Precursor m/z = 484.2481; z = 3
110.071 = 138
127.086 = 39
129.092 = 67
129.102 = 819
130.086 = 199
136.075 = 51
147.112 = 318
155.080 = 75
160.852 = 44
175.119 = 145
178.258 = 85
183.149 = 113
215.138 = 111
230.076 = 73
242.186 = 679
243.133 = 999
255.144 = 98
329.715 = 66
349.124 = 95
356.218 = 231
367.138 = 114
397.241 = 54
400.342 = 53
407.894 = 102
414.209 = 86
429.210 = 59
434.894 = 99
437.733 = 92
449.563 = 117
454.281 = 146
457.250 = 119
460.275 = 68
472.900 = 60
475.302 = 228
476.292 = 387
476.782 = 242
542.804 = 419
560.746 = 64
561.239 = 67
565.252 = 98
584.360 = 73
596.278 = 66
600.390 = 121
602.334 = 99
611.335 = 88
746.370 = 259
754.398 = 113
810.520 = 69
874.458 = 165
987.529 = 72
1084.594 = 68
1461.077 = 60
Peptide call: NDHPLKGNDEAIK 99%
Chemical formula: C61H99N19O22
Calculated monoisotopic mass: 1449.7212 Da
Precursor mass error: +0.9 ppm
Intensity explained: 47%
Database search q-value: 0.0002
Measured neutral mass: 1449.722 Da
Assigned peaks: imm(H) 110.071 | y1-H2O 129.102 | y1-NH3 130.086 | y1 147.112 | b2 230.076 | y2-H2O 242.186 | b3-H2O 349.124 | b3 367.138 | y8^2+ 437.733 | y4 460.275 | y10^2+ 542.804 | b10^2+ 560.746 | b11^2+ 596.278 | y11-H2O^2+ 602.334 | y11^2+ 611.335 | y7 746.370 | y8 874.458 | y9 987.529 | y10 1084.594

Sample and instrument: Digested with trypsin. Peptides were fragmented with HCD.